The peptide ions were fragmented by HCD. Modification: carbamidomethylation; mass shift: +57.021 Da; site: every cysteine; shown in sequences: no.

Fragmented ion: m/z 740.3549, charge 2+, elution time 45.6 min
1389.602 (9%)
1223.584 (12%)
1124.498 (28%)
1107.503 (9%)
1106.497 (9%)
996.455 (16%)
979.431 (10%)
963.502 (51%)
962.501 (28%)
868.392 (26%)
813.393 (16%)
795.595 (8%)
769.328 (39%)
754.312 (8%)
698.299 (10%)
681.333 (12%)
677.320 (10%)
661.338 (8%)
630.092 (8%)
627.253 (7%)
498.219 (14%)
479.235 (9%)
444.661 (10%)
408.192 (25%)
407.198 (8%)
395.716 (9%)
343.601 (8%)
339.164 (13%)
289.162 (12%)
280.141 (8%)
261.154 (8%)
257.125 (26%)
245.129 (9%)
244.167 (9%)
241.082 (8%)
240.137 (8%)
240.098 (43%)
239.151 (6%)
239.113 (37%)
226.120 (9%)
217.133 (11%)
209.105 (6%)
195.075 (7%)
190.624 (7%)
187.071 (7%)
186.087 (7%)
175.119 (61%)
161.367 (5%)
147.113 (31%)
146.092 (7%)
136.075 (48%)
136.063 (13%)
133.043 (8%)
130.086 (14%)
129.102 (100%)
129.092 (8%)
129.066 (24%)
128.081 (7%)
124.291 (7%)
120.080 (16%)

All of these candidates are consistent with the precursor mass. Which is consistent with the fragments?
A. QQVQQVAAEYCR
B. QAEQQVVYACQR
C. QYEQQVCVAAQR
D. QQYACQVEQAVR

Choice A, QQVQQVAAEYCR. Matching the b and y ions to the spectrum gives 10 for A, 1 for B, 2 for C and 3 for D.

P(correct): 99%
Assigned peaks: C(cam) immonium 133.043, Y immonium 136.075, y1+ 175.119, b2-H2O+ 239.113, b2-NH3+ 240.098, b2+ 257.125, b3-NH3+ 339.164, y3+ 498.219, y4+ 627.253, y5+ 698.299, y6+ 769.328, y7+ 868.392, y8-NH3+ 979.431, y8+ 996.455, y9-H2O+ 1106.497, y9-NH3+ 1107.503, y9+ 1124.498, y10+ 1223.584